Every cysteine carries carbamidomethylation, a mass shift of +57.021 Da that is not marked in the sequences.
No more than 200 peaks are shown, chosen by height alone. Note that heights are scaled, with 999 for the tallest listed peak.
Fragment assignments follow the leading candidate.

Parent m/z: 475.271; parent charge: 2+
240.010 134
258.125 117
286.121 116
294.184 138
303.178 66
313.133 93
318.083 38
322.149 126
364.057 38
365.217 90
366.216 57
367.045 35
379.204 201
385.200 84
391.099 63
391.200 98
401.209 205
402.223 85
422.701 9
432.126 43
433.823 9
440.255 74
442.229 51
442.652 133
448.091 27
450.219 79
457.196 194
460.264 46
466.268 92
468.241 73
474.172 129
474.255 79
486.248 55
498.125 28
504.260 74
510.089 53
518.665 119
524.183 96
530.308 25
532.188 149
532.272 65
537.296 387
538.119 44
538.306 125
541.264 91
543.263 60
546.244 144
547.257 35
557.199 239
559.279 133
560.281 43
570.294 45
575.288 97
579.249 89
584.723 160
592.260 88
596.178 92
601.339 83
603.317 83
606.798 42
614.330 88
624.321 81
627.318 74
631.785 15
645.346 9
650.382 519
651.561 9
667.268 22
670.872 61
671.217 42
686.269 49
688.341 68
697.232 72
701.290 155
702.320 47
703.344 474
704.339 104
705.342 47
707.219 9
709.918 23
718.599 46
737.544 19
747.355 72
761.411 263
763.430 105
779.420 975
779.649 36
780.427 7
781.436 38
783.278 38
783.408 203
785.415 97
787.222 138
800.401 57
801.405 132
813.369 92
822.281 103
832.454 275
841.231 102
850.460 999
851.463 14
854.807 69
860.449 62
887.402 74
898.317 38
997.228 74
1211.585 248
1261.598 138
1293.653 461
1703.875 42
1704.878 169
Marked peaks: y2 294.184 | y3 365.217 | y4 466.268 | y5 537.296 | y6 650.382 | y7 779.420 | y8 850.460 | y7-H2O 761.411 | y8-H2O 832.454 | b8-H2O 785.415 | y7 13C 780.427 | y8 13C 851.463
Top candidate: VAELATAFK
Estimated confidence: firm
Mods: none; Theoretical neutral mass: 948.5280 Da; Intensity explained: 30%

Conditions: The protease here was trypsin. Data were collected on timsTOF Pro.